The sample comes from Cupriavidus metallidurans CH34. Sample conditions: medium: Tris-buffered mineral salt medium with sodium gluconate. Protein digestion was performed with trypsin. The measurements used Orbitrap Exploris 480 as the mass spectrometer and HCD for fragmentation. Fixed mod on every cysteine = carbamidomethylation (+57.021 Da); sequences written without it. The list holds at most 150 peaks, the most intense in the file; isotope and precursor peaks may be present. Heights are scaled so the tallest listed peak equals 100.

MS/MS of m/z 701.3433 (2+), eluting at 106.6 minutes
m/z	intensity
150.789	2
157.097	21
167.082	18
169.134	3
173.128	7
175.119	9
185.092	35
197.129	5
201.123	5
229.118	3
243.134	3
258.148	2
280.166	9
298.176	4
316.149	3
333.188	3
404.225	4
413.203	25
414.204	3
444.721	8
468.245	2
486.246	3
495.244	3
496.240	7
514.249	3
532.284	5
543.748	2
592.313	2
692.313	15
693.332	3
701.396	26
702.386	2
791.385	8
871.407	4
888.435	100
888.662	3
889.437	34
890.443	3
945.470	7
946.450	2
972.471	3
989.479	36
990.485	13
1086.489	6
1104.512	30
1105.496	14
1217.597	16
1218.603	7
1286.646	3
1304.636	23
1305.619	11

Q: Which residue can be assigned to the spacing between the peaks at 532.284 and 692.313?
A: Gap: 160.029 | Match: cysteine (C) with carbamidomethylation | Residue mass: 160.031

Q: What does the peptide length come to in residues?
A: Number of residues: 13.

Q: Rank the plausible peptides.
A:
* PSLDTPVCQASAR [99%]

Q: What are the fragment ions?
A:
mz,ion
888.44,y8
989.48,y9
185.09,b2
889.44,y8 iso1
1104.51,y10
413.20,b4
1304.64,y12
157.10,a2
167.08,b2-H2O
1217.60,y11
692.31,y6
990.49,y9 iso1
280.17,b3-H2O
175.12,y1
791.39,y7
444.72,y8++
496.24,b5-H2O
1218.60,y11 iso1
173.13,internal SL-CO
1086.49,y10-H2O
201.12,internal SL
197.13,internal PV
532.28,y5
404.23,y4
871.41,y8-NH3
298.18,b3
229.12,internal LD
316.15,internal SLD
514.25,b5
495.24,y9++
169.13,internal PV-CO
890.44,y8 iso2
333.19,y3
414.20,b4 iso1
543.75,y10-H2O++

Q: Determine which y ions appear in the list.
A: y1, y3, y4, y5, y6, y7, y8, y9, y10, y11 and y12.

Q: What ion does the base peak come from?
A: m/z 888.435 represents y8, namely the last 8 residues (PVCQASAR), charge 1+.

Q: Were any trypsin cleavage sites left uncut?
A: None were missed.